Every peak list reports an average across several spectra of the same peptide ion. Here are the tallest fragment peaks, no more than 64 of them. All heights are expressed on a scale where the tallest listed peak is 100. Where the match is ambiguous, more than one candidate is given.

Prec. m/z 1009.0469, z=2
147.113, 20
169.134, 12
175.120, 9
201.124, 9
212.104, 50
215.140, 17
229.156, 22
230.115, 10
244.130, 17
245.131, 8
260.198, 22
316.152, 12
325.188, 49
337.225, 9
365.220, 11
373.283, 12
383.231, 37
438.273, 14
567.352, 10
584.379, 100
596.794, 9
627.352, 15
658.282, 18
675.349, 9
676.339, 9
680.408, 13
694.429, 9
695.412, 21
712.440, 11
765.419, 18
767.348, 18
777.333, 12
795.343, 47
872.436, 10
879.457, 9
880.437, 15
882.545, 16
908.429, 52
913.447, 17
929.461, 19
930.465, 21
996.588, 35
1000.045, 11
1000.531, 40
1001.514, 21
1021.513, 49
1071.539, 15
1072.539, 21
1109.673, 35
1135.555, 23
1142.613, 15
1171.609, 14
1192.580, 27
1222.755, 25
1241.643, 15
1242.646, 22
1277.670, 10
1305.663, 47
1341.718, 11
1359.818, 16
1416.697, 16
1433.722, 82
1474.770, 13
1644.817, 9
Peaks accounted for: 147.113 -> y_1+, 260.198 -> y_2+, 373.283 -> y_3+, 584.379 -> y_5+, 712.440 -> y_6+, 882.545 -> y_8+, 996.588 -> y_9+, 1109.673 -> y_10+, 1222.755 -> y_11+, 1359.818 -> y_12+, 680.408 -> y_12++, 658.282 -> b_6+, 795.343 -> b_7+, 908.429 -> b_8+, 1021.513 -> b_9+, 1135.555 -> b_10+, 1192.580 -> b_11+, 596.794 -> b_11++, 1305.663 -> b_12+, 1433.722 -> b_13+, 1644.817 -> b_15+, 879.457 -> b_16++, 567.352 -> y_5-NH3+, 695.412 -> y_6-NH3+, 777.333 -> b_7-H2O+, 1416.697 -> b_13-NH3+, 767.348 -> a_7+, 880.437 -> a_8+, 1277.670 -> a_12+, 1000.045 -> prec-H2O++, 1000.531 -> prec-NH3++, 212.104 -> internal PN, 245.131 -> internal PF, 325.188 -> internal PNL, 438.273 -> internal PNLL
Putative IDs:
1. Q(pyro)PFSNTHLINGIQPNLLK (prob. 0.99)
Formula: C92H145N25O26
Bond coverage: 11 of 17
Source protein: NADH-quinone oxidoreductase subunit F (nuoF, P31979)

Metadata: The sample derives from Escherichia coli. Fragmentation method: HCD.